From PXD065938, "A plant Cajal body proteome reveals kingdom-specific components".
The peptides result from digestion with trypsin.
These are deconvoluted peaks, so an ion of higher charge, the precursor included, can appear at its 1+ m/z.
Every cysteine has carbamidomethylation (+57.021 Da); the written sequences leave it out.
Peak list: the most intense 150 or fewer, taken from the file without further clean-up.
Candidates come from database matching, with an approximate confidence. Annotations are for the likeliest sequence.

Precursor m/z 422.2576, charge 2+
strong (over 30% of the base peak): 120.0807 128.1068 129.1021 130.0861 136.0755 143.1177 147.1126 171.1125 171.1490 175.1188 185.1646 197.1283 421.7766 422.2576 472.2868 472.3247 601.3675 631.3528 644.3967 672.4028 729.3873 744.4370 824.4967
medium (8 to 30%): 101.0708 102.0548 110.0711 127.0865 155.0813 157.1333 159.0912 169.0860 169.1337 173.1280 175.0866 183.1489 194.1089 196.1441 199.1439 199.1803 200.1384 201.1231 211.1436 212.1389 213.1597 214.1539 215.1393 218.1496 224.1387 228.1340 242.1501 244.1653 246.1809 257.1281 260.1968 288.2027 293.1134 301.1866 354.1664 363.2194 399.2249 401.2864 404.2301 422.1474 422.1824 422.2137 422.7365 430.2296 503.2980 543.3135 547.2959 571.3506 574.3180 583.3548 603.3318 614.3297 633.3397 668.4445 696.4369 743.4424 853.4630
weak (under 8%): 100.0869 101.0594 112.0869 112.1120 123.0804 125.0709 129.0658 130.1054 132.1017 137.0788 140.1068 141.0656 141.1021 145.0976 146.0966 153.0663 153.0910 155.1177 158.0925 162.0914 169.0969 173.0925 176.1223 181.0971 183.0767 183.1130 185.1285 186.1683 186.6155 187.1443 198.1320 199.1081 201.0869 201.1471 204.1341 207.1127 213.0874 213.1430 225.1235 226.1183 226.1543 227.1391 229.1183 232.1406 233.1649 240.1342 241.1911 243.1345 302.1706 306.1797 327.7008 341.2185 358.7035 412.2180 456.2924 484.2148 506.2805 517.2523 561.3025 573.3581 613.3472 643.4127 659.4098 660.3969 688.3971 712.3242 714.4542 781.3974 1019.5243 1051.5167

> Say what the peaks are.
* 147.1126 = y1 +K
* 218.1496 = y2 +A
* 404.2301 = y3 +W
* 503.2980 = y4 +V
* 631.3528 = y5 +Q
* 744.4370 = y6 +L
* 213.1597 = b2 +VL
* 341.2185 = b3 +Q
* 129.1021 = y1-H2O
* 130.0861 = y1-NH3
* 200.1384 = y2-H2O
* 201.1231 = y2-NH3
* 614.3297 = y5-NH3
* 185.1646 = a2
* 422.2576 = parent++
* 101.0708 = Q immonium
* 159.0912 = W immonium
* 130.1054 = y1-H2O M+1
* 186.1683 = a2 M+1

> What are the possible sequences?
VLQVWAK
ID confidence: confident

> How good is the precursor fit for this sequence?
We calculate m/z 422.2580, so the error is -0.9 ppm.

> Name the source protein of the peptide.
Probable UDP-N-acetylglucosamine--peptide N-acetylglucosaminyltransferase SPINDLY (LOC104247379, A0A1U7YR30, Nicotiana sylvestris), residues 675 to 681 (other genes whose proteins hold it: 2).

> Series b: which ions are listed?
b2 and b3.

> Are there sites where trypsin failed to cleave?
No site was missed.